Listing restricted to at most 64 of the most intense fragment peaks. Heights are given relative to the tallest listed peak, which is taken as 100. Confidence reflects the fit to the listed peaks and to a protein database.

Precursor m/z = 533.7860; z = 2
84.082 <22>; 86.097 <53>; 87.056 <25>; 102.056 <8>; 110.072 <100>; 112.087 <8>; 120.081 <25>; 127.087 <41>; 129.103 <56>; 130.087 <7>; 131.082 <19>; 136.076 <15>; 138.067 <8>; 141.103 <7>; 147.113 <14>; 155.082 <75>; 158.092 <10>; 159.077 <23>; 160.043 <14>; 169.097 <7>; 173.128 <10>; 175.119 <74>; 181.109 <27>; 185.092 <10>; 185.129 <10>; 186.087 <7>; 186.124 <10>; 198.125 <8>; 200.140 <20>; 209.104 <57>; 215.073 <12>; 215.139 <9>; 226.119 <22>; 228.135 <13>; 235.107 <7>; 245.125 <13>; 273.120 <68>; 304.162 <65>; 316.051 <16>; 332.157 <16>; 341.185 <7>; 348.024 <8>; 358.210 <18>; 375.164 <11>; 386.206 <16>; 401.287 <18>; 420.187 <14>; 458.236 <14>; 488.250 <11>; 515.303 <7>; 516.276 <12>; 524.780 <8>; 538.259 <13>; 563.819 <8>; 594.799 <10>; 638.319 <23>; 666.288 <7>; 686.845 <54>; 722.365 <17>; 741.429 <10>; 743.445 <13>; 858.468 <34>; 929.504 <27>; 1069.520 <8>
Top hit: HADQVDLLR [99%]
Elemental formula: C45H75N15O15; Error: +0.7 ppm; Cleavages seen: 5 of 8; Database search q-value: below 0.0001; Species: Ectocarpus siliculosus
Fragment annotation: 175.119: y1+ | 401.287: y3+ | 743.445: y6+ | 858.468: y7+ | 929.504: y8+ | 209.104: b2+ | 666.288: b6+ | 158.092: y1-NH3+ | 181.109: a2+ | 524.780: precursor-H2O++ | 86.097: imm L/I | 110.072: imm H | 112.087: imm R-NH3

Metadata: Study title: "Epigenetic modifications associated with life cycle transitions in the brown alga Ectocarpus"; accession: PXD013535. The analysed material came from Ectocarpus siliculosus. Sample conditions: strain: Ec32; material: histones from isolated nuclei; extract: acid-extracted histones, SDS-PAGE gel band, protease digest. Proteins were cut into peptides with trypsin. Measured on Q Exactive HF-X (HCD).